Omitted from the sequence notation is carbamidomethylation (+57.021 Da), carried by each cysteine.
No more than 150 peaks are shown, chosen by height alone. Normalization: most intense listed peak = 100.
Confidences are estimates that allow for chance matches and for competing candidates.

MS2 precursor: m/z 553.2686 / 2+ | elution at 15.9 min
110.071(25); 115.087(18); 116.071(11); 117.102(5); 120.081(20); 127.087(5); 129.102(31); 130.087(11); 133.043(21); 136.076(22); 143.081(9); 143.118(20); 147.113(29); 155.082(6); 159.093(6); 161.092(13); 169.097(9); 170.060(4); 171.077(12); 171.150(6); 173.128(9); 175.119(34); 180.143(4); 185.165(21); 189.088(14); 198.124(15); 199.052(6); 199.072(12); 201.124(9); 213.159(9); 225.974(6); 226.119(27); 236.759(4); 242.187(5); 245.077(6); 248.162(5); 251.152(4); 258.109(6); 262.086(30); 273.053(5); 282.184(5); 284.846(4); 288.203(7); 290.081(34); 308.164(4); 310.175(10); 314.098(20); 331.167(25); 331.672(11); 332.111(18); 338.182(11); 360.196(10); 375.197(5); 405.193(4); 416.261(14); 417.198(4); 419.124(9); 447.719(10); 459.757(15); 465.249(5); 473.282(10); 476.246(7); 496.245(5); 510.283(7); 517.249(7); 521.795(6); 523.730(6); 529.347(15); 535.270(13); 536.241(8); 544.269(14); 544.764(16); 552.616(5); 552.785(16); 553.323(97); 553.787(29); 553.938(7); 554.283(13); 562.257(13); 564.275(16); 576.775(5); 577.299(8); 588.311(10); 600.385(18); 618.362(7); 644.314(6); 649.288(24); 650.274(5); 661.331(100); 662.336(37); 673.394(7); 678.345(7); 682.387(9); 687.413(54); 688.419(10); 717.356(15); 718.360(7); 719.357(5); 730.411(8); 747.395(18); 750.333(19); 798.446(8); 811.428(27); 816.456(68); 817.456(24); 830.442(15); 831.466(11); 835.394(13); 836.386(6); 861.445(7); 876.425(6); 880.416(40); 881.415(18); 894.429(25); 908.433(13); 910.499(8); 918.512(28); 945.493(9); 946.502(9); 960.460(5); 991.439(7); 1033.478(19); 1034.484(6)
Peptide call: CEESAIQLR (prob. 0.99)
Mods: only the fixed ones
Elemental formula: C44H76N14O17S
Theoretical neutral mass: 1104.5234 Da
Precursor error: -0.6 ppm
Explained intensity: 21%
Cleavages seen: 8 of 8
Observed mass: 1104.523 Da
Order not fixed by the main ion series: none
Interpreted peaks:
y1: 175.119
y2: 288.203
y3: 416.261
y4: 529.347
y5: 600.385
y6: 687.413
y7: 816.456
y8: 945.493
b2: 290.081
b3: 419.124
y7-H2O: 798.446
a1: 133.043
a2: 262.086
prec-H2O++: 544.269
y6 iso1: 688.419
y7 iso1: 817.456
y8 iso1: 946.502
Apparently also in the isolation window: EDSLPPEYR/2 at m/z 553.26, with b2 245.077, b3 332.111, y2 338.182, y4 564.275, y5 661.331, y7 861.445

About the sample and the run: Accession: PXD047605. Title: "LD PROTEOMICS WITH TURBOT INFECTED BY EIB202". The sample was obtained from Scophthalmus maximus. The sample: material: liver lipid droplets; time: 48 hours post-injection; treatment: PBS injection (control). Protease: trypsin. The measurements used Q Exactive HF as the mass spectrometer and HCD for fragmentation.